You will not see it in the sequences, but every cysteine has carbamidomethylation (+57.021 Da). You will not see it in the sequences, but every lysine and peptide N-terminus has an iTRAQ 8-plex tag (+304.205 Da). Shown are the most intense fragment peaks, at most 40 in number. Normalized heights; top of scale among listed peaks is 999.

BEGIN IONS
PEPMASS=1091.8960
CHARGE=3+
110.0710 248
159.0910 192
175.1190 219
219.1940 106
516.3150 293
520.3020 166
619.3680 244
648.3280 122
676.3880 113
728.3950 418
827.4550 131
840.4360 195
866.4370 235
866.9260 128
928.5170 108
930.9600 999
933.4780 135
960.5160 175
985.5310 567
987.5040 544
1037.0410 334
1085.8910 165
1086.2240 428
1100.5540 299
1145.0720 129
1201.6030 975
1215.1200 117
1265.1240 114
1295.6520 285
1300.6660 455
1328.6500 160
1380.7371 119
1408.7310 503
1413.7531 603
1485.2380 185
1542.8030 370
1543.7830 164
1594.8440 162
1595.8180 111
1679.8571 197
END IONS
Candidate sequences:
* TNVGGPSSSFGIWHELVTDGTVPDIVER, probability 99%
Mods: only the fixed ones
Elemental formula: C138[13C]7H225N38[15N]O47
Monoisotopic mass: 3272.6620 Da
Mass error: +1.3 ppm
Explained intensity: 90%
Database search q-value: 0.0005
Neutral mass: 3272.666 Da
Order not shown by the fragments: T1-N2, G5-G11, P23-D24, I25-E27
Assignments: 110.0710 H immonium; 159.0910 W immonium; 175.1190 y1; 516.3150 y4; 520.3020 b2; 619.3680 b3; 676.3880 b4; 728.3950 y6; 827.4550 y7; 840.4360 y15^2; 866.4370 b14^2; 928.5170 y8; 930.9600 b15^2; 933.4780 y16^2; 985.5310 y9; 987.5040 b16^2; 1037.0410 b17^2; 1085.8910 precursor-18^3; 1086.2240 precursor-17^3; 1100.5540 y10; 1145.0720 b19^2; 1201.6030 y11; 1215.1200 b21-18^2; 1265.1240 b22-17^2; 1295.6520 b11; 1300.6660 y12; 1380.7371 a12; 1408.7310 b12; 1413.7531 y13; 1542.8030 y14; 1594.8440 b13; 1679.8571 y15

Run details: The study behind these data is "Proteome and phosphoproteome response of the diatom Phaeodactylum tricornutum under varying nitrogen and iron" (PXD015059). The sample material stems from Phaeodactylum tricornutum. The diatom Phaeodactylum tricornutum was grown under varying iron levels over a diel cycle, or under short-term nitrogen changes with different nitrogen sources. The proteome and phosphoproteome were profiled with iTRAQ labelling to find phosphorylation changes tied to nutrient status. Recorded for this sample: material: cells. The protein sample was treated with trypsin for digestion. Measurements were performed with LTQ Orbitrap Velos as the instrument.